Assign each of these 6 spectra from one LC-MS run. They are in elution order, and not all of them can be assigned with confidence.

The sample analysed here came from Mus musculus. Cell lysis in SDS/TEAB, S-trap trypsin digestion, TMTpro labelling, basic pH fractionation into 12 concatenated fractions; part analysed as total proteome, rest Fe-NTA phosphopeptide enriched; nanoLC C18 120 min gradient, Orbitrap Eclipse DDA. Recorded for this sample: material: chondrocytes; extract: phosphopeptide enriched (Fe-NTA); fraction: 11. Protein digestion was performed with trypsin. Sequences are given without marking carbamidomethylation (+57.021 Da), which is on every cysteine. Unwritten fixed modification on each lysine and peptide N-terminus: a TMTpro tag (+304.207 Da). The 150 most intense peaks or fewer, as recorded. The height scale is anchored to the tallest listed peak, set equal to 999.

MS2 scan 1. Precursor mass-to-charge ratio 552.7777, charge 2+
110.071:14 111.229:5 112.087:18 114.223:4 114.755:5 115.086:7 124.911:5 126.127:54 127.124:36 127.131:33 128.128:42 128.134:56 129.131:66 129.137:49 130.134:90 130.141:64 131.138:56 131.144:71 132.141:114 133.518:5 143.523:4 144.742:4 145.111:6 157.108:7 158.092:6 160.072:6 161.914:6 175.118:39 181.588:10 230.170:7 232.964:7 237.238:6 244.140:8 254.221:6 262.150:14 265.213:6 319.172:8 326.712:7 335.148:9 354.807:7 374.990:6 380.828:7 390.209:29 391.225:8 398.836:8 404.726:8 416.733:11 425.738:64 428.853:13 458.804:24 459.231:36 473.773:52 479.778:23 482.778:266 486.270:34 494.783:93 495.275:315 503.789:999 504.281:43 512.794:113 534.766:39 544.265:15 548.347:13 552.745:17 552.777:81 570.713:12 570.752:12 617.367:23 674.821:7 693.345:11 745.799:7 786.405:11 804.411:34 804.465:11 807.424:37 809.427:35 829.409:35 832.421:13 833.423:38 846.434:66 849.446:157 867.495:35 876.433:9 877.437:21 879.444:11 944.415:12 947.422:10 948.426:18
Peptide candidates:
* SRS[Phospho]AGSR (prob. 0.95)
Chemical formula: C34[13C]7H75N14[15N]2O17P; Mass error: -0.1 ppm; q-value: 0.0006
Peak identities:
| m/z | ion |
|---|---|
| 112.087 | immonium R-NH3 |
| 126.127 | reporter |
| 127.124 | reporter |
| 127.131 | reporter |
| 128.128 | reporter |
| 128.134 | reporter |
| 129.131 | reporter |
| 129.137 | reporter |
| 130.134 | reporter |
| 130.141 | reporter |
| 131.138 | reporter |
| 131.144 | reporter |
| 132.141 | reporter |
| 157.108 | y1-H2O |
| 158.092 | y1-NH3 |
| 175.118 | y1 |
| 244.140 | y2-H2O |
| 262.150 | y2 |
| 319.172 | y3 |
| 390.209 | y4 |
| 416.733 | b6-H3PO4^2+ |
| 459.231 | y5-H3PO4 |
| 503.789 | p-H3PO4^2+ |
| 544.265 | p-NH3^2+ |
| 548.347 | b2 |
| 552.777 | p^2+ |
| 617.367 | b3-H3PO4 |

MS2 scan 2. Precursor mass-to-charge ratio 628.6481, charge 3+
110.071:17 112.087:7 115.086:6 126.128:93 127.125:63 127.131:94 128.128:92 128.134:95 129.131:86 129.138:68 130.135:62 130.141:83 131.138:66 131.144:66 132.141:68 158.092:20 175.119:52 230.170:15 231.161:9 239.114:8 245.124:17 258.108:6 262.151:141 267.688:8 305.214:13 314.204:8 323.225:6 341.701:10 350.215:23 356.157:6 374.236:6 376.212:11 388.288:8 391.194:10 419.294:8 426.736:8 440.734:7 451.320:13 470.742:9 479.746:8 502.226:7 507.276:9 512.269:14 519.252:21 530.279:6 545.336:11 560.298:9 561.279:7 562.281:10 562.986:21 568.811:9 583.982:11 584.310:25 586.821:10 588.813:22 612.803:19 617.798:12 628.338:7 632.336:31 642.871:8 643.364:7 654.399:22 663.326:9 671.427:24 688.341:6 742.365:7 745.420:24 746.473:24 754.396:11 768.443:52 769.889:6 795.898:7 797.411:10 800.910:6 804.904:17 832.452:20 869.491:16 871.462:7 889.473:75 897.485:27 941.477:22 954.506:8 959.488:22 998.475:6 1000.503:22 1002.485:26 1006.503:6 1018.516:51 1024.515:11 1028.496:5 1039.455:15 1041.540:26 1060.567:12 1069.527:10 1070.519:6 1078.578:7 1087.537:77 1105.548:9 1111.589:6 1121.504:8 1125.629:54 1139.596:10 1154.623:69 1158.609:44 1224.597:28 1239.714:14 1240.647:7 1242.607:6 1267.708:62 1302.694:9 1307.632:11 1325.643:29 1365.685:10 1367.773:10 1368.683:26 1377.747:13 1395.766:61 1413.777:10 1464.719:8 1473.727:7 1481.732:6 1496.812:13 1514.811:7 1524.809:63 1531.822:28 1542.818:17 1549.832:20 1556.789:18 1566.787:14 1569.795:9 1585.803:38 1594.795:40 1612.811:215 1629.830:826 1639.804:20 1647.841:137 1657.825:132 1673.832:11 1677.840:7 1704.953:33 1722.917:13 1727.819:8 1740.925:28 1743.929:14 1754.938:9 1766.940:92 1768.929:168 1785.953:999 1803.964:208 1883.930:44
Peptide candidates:
* RTHS[Phospho]EGSLLQESR (prob. 0.99)
Chemical formula: C68[13C]7H128N23[15N]2O29P; Mass error: +0.1 ppm
Peak identities:
| m/z | ion |
|---|---|
| 110.071 | immonium H |
| 112.087 | immonium R-NH3 |
| 126.128 | reporter |
| 127.125 | reporter |
| 127.131 | reporter |
| 128.128 | reporter |
| 128.134 | reporter |
| 129.131 | reporter |
| 129.138 | reporter |
| 130.135 | reporter |
| 130.141 | reporter |
| 131.138 | reporter |
| 131.144 | reporter |
| 132.141 | reporter |
| 158.092 | y1-NH3 |
| 175.119 | y1 |
| 231.161 | b1^2+ |
| 245.124 | y2-NH3 |
| 262.151 | y2 |
| 305.214 | intact tag |
| 341.701 | b3-NH3^2+ |
| 350.215 | b3^2+ |
| 391.194 | y3 |
| 502.226 | y4-NH3 |
| 519.252 | y4 |
| 545.336 | b2-NH3 |
| 612.803 | y11-H3PO4^2+ |
| 617.798 | b8-H2O^2+ |
| 632.336 | y5 |
| 663.326 | y12-H3PO4^2+ |
| 671.427 | a3 |
| 745.420 | y6 |
| 768.443 | b4-H3PO4 |
| 832.452 | y7 |
| 871.462 | y8-H2O |
| 889.473 | y8 |
| 897.485 | b5-H3PO4 |
| 954.506 | b6-H3PO4 |
| 1000.503 | y9-H2O |
| 1018.516 | y9 |
| 1041.540 | b7-H3PO4 |
| 1087.537 | y10-H3PO4 |
| 1121.504 | b7-H2O |
| 1154.623 | b8-H3PO4 |
| 1224.597 | y11-H3PO4 |
| 1267.708 | b9-H3PO4 |
| 1325.643 | y12-H3PO4 |
| 1365.685 | b9 |
| 1395.766 | b10-H3PO4 |
| 1524.809 | b11-H3PO4 |
| 1883.930 | p |

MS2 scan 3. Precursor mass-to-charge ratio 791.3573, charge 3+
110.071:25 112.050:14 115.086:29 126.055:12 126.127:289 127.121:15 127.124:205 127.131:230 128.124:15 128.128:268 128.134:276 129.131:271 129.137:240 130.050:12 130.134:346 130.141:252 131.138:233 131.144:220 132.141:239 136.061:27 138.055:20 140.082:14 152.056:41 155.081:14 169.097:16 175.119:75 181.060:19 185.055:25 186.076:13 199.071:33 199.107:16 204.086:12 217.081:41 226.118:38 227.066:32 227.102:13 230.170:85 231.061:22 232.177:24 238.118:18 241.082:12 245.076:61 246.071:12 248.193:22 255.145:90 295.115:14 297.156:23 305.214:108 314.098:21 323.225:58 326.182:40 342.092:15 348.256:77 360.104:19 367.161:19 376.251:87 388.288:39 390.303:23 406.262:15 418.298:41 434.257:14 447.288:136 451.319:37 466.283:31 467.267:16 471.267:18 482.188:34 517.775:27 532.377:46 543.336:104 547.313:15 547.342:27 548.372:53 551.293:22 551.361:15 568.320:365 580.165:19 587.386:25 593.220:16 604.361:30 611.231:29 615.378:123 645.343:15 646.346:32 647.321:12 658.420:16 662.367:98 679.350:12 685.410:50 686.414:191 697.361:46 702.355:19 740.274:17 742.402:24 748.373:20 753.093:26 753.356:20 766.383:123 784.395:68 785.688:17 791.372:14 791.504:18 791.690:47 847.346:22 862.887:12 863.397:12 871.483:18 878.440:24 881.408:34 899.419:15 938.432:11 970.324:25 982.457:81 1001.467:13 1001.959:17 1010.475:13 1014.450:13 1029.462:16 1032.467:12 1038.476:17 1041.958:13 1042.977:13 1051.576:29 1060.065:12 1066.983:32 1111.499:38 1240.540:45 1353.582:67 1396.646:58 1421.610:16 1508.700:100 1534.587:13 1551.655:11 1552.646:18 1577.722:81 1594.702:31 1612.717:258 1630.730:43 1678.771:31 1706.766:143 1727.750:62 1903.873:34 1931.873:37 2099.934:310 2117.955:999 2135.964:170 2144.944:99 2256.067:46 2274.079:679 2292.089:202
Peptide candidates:
* LEDSEREETDS[Phospho]EPQAPR (prob. 0.95)
Chemical formula: C87[13C]7H152N25[15N]2O42P; Mass error: -0.0 ppm
Peak identities:
| m/z | ion |
|---|---|
| 126.127 | reporter |
| 127.121 | reporter |
| 127.124 | reporter |
| 127.131 | reporter |
| 128.124 | reporter |
| 128.128 | reporter |
| 128.134 | reporter |
| 129.131 | reporter |
| 129.137 | reporter |
| 130.134 | reporter |
| 130.141 | reporter |
| 131.138 | reporter |
| 131.144 | reporter |
| 132.141 | reporter |
| 175.119 | y1 |
| 255.145 | y2-NH3 |
| 297.156 | internal PQA |
| 305.214 | intact tag |
| 326.182 | y3-NH3 |
| 390.303 | a1 |
| 418.298 | b1 |
| 471.267 | y4 |
| 517.775 | b6^2+ |
| 547.342 | b2 |
| 551.293 | y5-NH3 |
| 568.320 | y5 |
| 662.367 | b3 |
| 679.350 | y6-H2O |
| 697.361 | y6 |
| 766.383 | y7-H3PO4 |
| 785.688 | p-NH3^3+ |
| 878.440 | b5 |
| 881.408 | y8-H3PO4 |
| 982.457 | y9-H3PO4 |
| 1111.499 | y10-H3PO4 |
| 1240.540 | y11-H3PO4 |
| 1396.646 | y12-H3PO4 |
| 1508.700 | b10 |
| 1577.722 | b11-H3PO4 |
| 1612.717 | y14-H3PO4 |
| 1706.766 | b12-H3PO4 |
| 1727.750 | y15-H3PO4 |
| 1931.873 | b14-H3PO4 |

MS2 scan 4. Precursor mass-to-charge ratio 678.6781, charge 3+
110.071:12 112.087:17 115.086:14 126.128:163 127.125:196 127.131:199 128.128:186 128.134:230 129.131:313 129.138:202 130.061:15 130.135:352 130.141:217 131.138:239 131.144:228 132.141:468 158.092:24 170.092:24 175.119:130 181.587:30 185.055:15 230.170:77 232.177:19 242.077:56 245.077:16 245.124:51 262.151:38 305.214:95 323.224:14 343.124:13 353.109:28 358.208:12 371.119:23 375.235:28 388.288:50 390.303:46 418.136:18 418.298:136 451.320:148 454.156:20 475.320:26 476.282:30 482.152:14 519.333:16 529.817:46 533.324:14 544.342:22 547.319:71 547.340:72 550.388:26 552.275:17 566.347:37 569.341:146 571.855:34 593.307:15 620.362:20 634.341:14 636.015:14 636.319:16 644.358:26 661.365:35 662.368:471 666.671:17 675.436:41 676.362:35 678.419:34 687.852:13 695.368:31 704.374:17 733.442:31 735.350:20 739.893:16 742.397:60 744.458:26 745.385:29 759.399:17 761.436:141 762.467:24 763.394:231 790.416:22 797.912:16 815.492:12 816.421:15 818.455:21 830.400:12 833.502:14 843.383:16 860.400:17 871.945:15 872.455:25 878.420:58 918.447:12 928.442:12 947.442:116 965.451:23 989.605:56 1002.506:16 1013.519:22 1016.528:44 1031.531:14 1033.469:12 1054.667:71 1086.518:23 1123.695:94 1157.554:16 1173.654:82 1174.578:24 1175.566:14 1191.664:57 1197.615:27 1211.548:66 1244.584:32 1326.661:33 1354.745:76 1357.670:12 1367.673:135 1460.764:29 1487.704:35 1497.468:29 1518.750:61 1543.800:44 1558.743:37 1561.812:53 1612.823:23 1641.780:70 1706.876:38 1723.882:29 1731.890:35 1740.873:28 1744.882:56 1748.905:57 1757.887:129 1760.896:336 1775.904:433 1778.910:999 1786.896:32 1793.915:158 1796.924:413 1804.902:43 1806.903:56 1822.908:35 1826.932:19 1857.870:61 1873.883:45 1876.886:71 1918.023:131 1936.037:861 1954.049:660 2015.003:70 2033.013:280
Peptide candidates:
* LGSLSARS[Phospho]DSEATISR (prob. 0.98)
Chemical formula: C74[13C]7H142N23[15N]2O33P; Mass error: +0.5 ppm; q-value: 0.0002
Peak identities:
| m/z | ion |
|---|---|
| 112.087 | immonium R-NH3 |
| 126.128 | reporter |
| 127.125 | reporter |
| 127.131 | reporter |
| 128.128 | reporter |
| 128.134 | reporter |
| 129.131 | reporter |
| 129.138 | reporter |
| 130.135 | reporter |
| 130.141 | reporter |
| 131.138 | reporter |
| 131.144 | reporter |
| 132.141 | reporter |
| 158.092 | y1-NH3 |
| 175.119 | y1 |
| 245.124 | y2-NH3 |
| 262.151 | y2 |
| 305.214 | intact tag |
| 358.208 | y3-NH3 |
| 375.235 | y3 |
| 390.303 | a1 |
| 418.298 | b1 |
| 475.320 | b2 |
| 476.282 | y4 |
| 529.817 | b8-H3PO4^2+ |
| 544.342 | b3-H2O |
| 547.319 | y5 |
| 552.275 | y10-H3PO4^2+ |
| 636.319 | b9^2+ |
| 675.436 | b4 |
| 676.362 | y6 |
| 687.852 | y13-H3PO4^2+ |
| 695.368 | b11-H3PO4^2+ |
| 735.350 | b11-H2O^2+ |
| 744.458 | b5-H2O |
| 745.385 | y7-H2O |
| 762.467 | b5 |
| 763.394 | y7 |
| 815.492 | b6-H2O |
| 830.400 | b13^2+ |
| 833.502 | b6 |
| 878.420 | y8 |
| 947.442 | y9-H3PO4 |
| 989.605 | b7 |
| 1173.654 | b9-H3PO4 |
| 1174.578 | y11-H3PO4 |
| 1460.764 | b12-H3PO4 |
| 1487.704 | b11 |
| 1518.750 | y15-H3PO4 |
| 1558.743 | b12 |
| 1561.812 | b13-H3PO4 |
| 1641.780 | b13-H2O |

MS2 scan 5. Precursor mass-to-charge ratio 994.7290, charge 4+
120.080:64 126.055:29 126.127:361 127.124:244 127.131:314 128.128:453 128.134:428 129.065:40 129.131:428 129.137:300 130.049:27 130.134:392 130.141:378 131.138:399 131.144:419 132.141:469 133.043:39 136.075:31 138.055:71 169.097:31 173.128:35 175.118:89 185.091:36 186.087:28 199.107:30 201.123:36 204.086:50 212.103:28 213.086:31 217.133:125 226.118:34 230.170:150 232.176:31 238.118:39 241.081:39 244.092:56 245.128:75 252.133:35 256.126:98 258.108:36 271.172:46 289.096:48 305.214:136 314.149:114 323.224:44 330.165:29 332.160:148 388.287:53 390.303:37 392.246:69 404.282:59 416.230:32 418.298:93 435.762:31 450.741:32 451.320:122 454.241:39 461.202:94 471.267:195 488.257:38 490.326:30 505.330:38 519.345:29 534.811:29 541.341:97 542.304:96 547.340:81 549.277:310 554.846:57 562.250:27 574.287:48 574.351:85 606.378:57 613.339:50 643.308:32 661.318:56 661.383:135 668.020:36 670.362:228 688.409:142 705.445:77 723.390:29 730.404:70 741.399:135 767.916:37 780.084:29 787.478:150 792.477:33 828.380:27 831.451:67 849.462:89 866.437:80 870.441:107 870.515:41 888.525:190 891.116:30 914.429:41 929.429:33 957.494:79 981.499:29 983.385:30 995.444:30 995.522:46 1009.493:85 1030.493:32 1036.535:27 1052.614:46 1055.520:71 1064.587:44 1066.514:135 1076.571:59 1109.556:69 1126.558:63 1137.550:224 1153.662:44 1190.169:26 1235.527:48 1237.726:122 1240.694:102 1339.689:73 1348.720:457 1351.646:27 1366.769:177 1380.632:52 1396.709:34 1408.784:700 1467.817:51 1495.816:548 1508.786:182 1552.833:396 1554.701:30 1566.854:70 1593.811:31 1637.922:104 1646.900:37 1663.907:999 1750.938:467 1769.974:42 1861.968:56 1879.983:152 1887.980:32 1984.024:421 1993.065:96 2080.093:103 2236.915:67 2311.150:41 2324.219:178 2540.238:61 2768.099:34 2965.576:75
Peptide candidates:
* SLS[Phospho]SSTCGAQDSSPFSLESPASPASTAKPNYR (prob. 0.55)
* SLSS[Phospho]STCGAQDSSPFSLESPASPASTAKPNYR (prob. 0.20)
* SLSSS[Phospho]TCGAQDSSPFSLESPASPASTAKPNYR (prob. 0.15)
* SLSSST[Phospho]CGAQDSSPFSLESPASPASTAKPNYR (prob. 0.05)
The site of the modification is ambiguous.
Peak identities (first sequence):
| m/z | ion |
|---|---|
| 120.080 | immonium F |
| 126.127 | reporter |
| 127.124 | reporter |
| 127.131 | reporter |
| 128.128 | reporter |
| 128.134 | reporter |
| 129.065 | internal GA |
| 129.131 | reporter |
| 129.137 | reporter |
| 130.134 | reporter |
| 130.141 | reporter |
| 131.138 | reporter |
| 131.144 | reporter |
| 132.141 | reporter |
| 133.043 | immonium C(cam) |
| 136.075 | immonium Y |
| 169.097 | internal PA |
| 173.128 | internal SL-CO |
| 175.118 | y1 |
| 185.091 | internal SP |
| 201.123 | internal SL |
| 212.103 | internal PN |
| 217.133 | internal PF-CO |
| 238.118 | internal SPA-H2O |
| 244.092 | internal QD |
| 245.128 | internal PF |
| 256.126 | internal SPA |
| 289.096 | internal CGA |
| 305.214 | intact tag |
| 314.149 | internal SPF-H2O |
| 330.165 | internal SLE |
| 332.160 | internal SPF |
| 392.246 | b1 |
| 505.330 | b2 |
| 549.277 | y4 |
| 574.287 | internal PFSLE |
| 574.351 | b3-H3PO4 |
| 661.318 | internal PFSLES |
| 661.383 | b4-H3PO4 |
| 828.380 | b5-H2O |
| 849.462 | b6-H3PO4 |
| 929.429 | b6-H2O |
| 1009.493 | b7-H3PO4 |
| 1052.614 | y6 |
| 1066.514 | b8-H3PO4 |
| 1137.550 | b9-H3PO4 |
| 1153.662 | y7 |
| 1235.527 | b9 |
| 1240.694 | y8 |
| 1380.632 | b11-H3PO4 |
| 1408.784 | y10 |
| 1495.816 | y11 |
| 1554.701 | b13-H3PO4 |
| 1566.854 | y12 |
| 1663.907 | y13 |
| 1750.938 | y14 |
| 1861.968 | y15-H2O |
| 1879.983 | y15 |
| 1993.065 | y16 |
| 2080.093 | y17 |
| 2324.219 | y19 |

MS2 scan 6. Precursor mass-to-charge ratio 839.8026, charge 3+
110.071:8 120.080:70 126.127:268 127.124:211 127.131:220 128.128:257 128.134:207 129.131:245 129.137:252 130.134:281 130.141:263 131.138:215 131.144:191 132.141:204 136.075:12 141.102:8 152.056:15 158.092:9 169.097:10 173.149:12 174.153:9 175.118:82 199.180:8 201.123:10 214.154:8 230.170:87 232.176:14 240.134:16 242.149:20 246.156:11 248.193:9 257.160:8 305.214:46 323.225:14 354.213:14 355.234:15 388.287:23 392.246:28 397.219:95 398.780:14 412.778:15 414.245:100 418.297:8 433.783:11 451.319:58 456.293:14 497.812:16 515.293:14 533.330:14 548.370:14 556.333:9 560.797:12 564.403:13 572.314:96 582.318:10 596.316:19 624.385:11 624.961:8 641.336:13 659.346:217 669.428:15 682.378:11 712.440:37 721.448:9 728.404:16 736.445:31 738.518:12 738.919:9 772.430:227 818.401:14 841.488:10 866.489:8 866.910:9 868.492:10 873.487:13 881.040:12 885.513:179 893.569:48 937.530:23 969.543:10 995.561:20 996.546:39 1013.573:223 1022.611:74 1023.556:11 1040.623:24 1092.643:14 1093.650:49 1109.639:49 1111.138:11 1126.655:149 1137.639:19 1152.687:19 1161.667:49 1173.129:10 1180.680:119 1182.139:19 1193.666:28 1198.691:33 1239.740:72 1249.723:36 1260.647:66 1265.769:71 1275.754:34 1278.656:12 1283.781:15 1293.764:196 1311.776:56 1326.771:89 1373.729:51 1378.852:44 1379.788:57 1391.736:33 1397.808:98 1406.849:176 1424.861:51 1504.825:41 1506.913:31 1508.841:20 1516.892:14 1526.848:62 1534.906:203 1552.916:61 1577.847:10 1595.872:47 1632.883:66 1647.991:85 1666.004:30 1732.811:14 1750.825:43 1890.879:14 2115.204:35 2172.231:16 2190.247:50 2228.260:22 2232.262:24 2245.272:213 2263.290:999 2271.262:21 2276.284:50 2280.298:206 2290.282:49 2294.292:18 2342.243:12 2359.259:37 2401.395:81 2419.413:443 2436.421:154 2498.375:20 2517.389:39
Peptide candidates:
* SKS[Phospho]EASLLQLLSGTPAAR (prob. 0.99)
Chemical formula: C94[13C]14H188N25[15N]4O36P; Mass error: -0.0 ppm; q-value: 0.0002
Peak identities:
| m/z | ion |
|---|---|
| 126.127 | reporter |
| 127.124 | reporter |
| 127.131 | reporter |
| 128.128 | reporter |
| 128.134 | reporter |
| 129.131 | reporter |
| 129.137 | reporter |
| 130.134 | reporter |
| 130.141 | reporter |
| 131.138 | reporter |
| 131.144 | reporter |
| 132.141 | reporter |
| 141.102 | internal PA-CO |
| 158.092 | y1-NH3 |
| 169.097 | internal PA |
| 175.118 | y1 |
| 201.123 | internal SL |
| 214.154 | internal LQ-CO |
| 240.134 | internal PAA |
| 242.149 | internal LQ |
| 246.156 | y2 |
| 305.214 | intact tag |
| 355.234 | internal LLQ |
| 392.246 | b1 |
| 397.219 | y4-NH3 |
| 412.778 | b2^2+ |
| 414.245 | y4 |
| 515.293 | y5 |
| 560.797 | b4^2+ |
| 572.314 | y6 |
| 596.316 | b5^2+ |
| 641.336 | y7-H2O |
| 659.346 | y7 |
| 772.430 | y8 |
| 868.492 | y9-NH3 |
| 873.487 | b10^2+ |
| 881.040 | b11-H3PO4^2+ |
| 885.513 | y9 |
| 893.569 | b3-H3PO4 |
| 995.561 | y10-H2O |
| 996.546 | y10-NH3 |
| 1013.573 | y10 |
| 1022.611 | b4-H3PO4 |
| 1093.650 | b5-H3PO4 |
| 1109.639 | y11-NH3 |
| 1126.655 | y11 |
| 1180.680 | b6-H3PO4 |
| 1239.740 | y12 |
| 1260.647 | b6-H2O |
| 1278.656 | b6 |
| 1293.764 | b7-H3PO4 |
| 1326.771 | y13 |
| 1373.729 | b7-H2O |
| 1379.788 | y14-H2O |
| 1391.736 | b7 |
| 1397.808 | y14 |
| 1406.849 | b8-H3PO4 |
| 1504.825 | b8 |
| 1508.841 | y15-H2O |
| 1526.848 | y15 |
| 1534.906 | b9-H3PO4 |
| 1595.872 | y16-H3PO4 |
| 1632.883 | b9 |
| 1647.991 | b10-H3PO4 |
| 2517.389 | p |